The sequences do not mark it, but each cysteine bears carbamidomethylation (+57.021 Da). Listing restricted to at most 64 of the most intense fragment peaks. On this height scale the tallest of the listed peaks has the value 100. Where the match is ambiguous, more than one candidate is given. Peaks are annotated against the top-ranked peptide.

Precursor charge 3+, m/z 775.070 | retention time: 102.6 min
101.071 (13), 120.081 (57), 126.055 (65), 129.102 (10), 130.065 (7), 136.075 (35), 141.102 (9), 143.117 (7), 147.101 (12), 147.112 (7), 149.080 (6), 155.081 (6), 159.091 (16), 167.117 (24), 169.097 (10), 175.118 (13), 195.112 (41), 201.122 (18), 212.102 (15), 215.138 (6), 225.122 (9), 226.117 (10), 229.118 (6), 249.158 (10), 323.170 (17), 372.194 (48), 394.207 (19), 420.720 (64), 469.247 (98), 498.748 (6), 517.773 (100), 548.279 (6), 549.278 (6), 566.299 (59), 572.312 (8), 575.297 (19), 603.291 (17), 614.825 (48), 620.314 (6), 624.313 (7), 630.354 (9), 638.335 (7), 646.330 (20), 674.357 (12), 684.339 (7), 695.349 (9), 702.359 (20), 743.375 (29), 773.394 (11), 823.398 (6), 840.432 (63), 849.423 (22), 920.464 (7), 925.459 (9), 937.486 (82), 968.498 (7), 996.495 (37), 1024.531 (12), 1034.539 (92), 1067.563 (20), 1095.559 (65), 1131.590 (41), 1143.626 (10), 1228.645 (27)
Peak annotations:
* 101.071 = imm. Q
* 120.081 = imm. F
* 136.075 = imm. Y
* 141.102 = a2+
* 155.081 = GP internal
* 167.117 = PP-CO internal
* 169.097 = b2+
* 175.118 = y1+
* 195.112 = PP internal
* 212.102 = GPG internal
* 226.117 = PQ internal
* 323.170 = PPQ internal
* 372.194 = y7++
* 394.207 = b4+
* 420.720 = y8++
* 469.247 = y9++
* 517.773 = y10++
* 549.278 = y5+
* 566.299 = y11++
* 603.291 = PFGPGF internal
* 614.825 = y12++
* 620.314 = b6-H2O+
* 624.313 = PPQPFG internal
* 646.330 = y6+
* 695.349 = b7+
* 743.375 = y7+
* 840.432 = y8+
* 849.423 = b9+
* 920.464 = y9-NH3+
* 937.486 = y9+
* 968.498 = a10+
* 996.495 = b10+
* 1034.539 = y10+
* 1067.563 = a11+
* 1095.559 = b11+
* 1131.590 = y11+
* 1228.645 = y12+
Proposed peptides: {"APPQPFGPGFVPPPPPPPYGPGR": 0.99}
PTMs: none | Monoisotopic mass: 2322.1950 Da | Cleavages seen: 14 of 22 | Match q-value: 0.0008 | Measured neutral mass: 2322.188 Da | Cleavage: one end was not made by the enzyme

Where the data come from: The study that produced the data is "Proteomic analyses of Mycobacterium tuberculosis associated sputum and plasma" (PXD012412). The study's record names Mycobacterium tuberculosis and Homo sapiens. Sample conditions: extract: FASP tryptic digest. Proteins were cut into peptides with trypsin. Instrument: Q Exactive (fragmentation by HCD).